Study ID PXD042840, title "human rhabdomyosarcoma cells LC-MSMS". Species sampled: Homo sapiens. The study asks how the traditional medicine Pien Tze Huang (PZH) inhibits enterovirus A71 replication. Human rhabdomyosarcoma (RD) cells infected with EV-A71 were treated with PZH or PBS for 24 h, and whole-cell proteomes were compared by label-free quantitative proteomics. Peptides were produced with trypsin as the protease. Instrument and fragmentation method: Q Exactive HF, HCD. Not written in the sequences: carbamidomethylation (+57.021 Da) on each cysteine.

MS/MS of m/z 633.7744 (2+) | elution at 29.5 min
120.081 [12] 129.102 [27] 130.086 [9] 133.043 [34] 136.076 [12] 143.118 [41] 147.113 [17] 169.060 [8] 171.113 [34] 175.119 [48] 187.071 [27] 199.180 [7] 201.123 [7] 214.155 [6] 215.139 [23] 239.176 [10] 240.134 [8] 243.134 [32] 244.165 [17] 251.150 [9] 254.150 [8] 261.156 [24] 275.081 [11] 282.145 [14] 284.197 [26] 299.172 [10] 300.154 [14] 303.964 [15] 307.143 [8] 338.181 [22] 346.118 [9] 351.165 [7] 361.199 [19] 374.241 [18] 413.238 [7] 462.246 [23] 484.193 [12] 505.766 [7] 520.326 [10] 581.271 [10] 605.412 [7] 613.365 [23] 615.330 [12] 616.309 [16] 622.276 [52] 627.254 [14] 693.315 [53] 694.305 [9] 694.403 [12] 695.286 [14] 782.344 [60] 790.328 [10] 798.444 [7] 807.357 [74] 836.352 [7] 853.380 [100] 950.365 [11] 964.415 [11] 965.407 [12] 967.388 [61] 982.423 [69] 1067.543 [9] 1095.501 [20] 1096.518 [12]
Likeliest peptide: EGLCNACTWR - 0.99
PTMs: only the fixed ones
Formula: C51H79N17O17S2
Monoisotopic mass: 1265.5281 Da
Intensity explained: 36%
Bond coverage: 8 of 9
Protein's organism: Homo sapiens
Neutral mass: 1265.534 Da
Ions assigned:
m/z 133.04: imm(C(cam))
m/z 169.06: b2-H2O
m/z 175.12: y1
m/z 187.07: b2
m/z 282.15: b3-H2O
m/z 300.15: b3
m/z 346.12: internal CNA
m/z 361.20: y2
m/z 462.25: y3
m/z 484.19: y7++
m/z 622.28: y4
m/z 627.25: b6-H2O
m/z 693.32: y5
m/z 790.33: y6-NH3
m/z 807.36: y6
m/z 950.37: y7-NH3
m/z 967.39: y7